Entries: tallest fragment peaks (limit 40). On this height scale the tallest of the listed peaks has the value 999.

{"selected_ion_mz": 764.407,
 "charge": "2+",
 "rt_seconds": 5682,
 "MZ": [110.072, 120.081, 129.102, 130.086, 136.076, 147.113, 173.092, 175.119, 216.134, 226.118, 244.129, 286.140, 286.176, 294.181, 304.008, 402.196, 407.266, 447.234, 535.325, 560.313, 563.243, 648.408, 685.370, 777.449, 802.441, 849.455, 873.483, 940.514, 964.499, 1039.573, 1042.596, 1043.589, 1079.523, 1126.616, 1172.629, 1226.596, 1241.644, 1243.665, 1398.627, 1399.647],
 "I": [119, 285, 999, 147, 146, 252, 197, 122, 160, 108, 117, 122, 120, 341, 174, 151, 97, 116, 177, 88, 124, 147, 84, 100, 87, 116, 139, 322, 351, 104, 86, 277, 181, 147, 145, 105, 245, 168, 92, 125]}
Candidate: ASKDSVYELGAIFK (0.99)
Explained intensity: 52%
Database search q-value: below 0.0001
Source protein: Valine--tRNA ligase (valS, A0AAI8QG67)
Precursor neutral mass: 1526.799 Da
Stretches of unproven order: A1-S2, G10-A11
Marked peaks: Imm-F 120.081, y1-H2O 129.102, y1-NH3 130.086, Imm-Y 136.076, y1 147.113, y2 294.181, b4 402.196, y3 407.266, y5 535.325, y6 648.408, y12 2+ 685.370, y7 777.449, y8 940.514, y9 1039.573, y10 1126.616, y11 1241.644

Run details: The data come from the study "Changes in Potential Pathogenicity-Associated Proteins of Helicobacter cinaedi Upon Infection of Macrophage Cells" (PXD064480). Sample: Helicobacter cinaedi CCUG 18818 = ATCC BAA-847. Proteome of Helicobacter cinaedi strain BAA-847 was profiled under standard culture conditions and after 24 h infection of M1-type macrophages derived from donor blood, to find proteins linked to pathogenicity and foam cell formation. Sample conditions: strain: ATCC BAA-847. Peptides were produced with trypsin as the protease. Note that the instrument was Q Exactive HF.